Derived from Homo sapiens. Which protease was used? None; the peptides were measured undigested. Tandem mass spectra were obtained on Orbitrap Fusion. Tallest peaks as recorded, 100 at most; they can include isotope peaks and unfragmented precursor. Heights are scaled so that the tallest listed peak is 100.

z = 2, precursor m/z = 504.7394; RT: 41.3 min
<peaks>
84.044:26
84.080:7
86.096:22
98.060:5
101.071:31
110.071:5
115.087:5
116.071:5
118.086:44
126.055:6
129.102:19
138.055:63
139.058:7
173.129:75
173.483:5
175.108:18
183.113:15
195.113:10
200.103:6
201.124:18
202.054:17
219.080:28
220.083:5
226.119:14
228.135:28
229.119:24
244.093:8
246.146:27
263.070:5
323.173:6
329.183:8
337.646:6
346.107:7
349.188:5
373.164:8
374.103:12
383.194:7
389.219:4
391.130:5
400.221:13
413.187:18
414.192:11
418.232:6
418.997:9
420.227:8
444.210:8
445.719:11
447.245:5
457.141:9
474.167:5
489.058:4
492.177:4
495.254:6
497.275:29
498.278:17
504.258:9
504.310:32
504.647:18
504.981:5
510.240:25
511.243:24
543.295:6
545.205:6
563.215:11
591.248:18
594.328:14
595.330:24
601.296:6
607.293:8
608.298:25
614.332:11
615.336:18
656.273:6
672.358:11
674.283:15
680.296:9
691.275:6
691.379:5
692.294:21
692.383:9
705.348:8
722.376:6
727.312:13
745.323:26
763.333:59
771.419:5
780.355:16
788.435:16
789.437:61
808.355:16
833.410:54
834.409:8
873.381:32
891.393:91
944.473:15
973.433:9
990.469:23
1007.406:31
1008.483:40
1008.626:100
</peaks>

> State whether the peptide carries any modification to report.
Yes, specifically oxidation on M5.

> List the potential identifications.
  SIQDM(ox)TAQV - 99%

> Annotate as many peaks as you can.
immonium Q-NH3 at 84.044, immonium L/I at 86.096, immonium Q at 101.071, y1 at 118.086, a2 at 173.129, b2-H2O at 183.113, b2 at 201.124, y2-H2O at 228.135, y2-NH3 at 229.119, y2 at 246.146, b3 at 329.183, int QDM(ox) at 391.130, y4-H2O at 400.221, y4 at 418.232, b4 at 444.210, int QDM(ox)T at 492.177, b5 at 591.248, b6-H2O at 674.283, y6 at 680.296, b6 at 692.294, b7-H2O at 745.323, b7 at 763.333, y7 at 808.355, b8-H2O at 873.381, b8 at 891.393
Probably co-isolated: AM(ox)PPPPPQGV, 2+, precursor 503.76. Ions: y2 at 175.108, b2 at 219.080, b4 at 413.187, y5 at 497.275, b5 at 510.240, y6 at 594.328, b6 at 607.293, y7 at 691.379, y8 at 788.435